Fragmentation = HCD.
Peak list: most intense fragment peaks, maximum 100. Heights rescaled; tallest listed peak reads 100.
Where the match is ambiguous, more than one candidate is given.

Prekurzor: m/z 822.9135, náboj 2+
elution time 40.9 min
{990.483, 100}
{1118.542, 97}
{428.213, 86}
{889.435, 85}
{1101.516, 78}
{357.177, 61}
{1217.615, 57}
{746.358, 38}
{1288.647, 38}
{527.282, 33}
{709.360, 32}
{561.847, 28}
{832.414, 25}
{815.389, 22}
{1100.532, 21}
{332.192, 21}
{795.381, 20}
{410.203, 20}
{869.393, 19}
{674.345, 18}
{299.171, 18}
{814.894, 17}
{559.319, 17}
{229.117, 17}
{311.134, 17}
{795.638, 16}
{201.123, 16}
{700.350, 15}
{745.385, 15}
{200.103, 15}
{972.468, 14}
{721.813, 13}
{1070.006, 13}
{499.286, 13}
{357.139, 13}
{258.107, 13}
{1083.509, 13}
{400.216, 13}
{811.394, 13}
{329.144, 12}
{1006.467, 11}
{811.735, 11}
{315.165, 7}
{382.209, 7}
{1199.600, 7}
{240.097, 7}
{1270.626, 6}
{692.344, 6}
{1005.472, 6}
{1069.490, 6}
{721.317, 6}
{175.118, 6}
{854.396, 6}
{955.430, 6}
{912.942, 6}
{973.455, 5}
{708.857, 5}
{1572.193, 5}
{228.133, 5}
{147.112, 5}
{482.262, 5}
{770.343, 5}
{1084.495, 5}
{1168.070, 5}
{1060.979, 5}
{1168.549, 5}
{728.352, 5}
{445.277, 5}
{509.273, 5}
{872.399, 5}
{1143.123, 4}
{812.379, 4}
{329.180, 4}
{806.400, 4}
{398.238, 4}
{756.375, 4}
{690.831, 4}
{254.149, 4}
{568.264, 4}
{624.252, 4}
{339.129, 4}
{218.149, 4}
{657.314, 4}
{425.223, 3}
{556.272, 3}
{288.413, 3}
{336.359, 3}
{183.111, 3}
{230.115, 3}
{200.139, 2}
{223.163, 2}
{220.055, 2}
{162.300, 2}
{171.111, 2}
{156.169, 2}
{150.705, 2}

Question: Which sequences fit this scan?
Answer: {"VEQAVQTGSADNLNAK": "99%"}

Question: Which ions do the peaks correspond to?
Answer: 990.483 [y10+] | 1118.542 [y11+] | 428.213 [b4+] | 889.435 [y9+] | 1101.516 [y11-NH3+] | 357.177 [b3+] | 1217.615 [y12+] | 1288.647 [y13+] | 527.282 [b5+] | 832.414 [y8+] | 815.389 [y8-NH3+] | 1100.532 [y11-H2O+] | 332.192 [y3+] | 410.203 [b4-H2O+] | 674.345 [y6+] | 299.171 [internal QAV] | 559.319 [y5+] | 229.117 [b2+] | 311.134 [internal EQA-H2O] | 201.123 [a2+] | 700.350 [y14-NH3++] | 745.385 [y7+] | 200.103 [internal QA] | 972.468 [y10-H2O+] | 499.286 [a5+] | 258.107 [internal EQ] | 400.216 [a4+] | 329.144 [internal EQA] | 315.165 [y3-NH3+] | 1199.600 [y12-H2O+] | 240.097 [internal EQ-H2O] | 1270.626 [y13-H2O+] | 973.455 [y10-NH3+] | 708.857 [y14++] | 228.133 [internal VQ] | 147.112 [y1+] | 728.352 [y7-NH3+] | 445.277 [y4+] | 509.273 [b5-H2O+] | 329.180 [a3+] | 218.149 [y2+] | 657.314 [y6-NH3+] | 230.115 [internal QT] | 200.139 [y2-H2O+] | 171.111 [internal AV]

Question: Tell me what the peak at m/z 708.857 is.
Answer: Identity of m/z 708.857: y14++ - the last 14 residues (QAVQTGSADNLNAK), charge 2+.

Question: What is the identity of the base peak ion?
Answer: Assignment for m/z 990.483: y10+, i.e. the last 10 residues (TGSADNLNAK), charge 1+.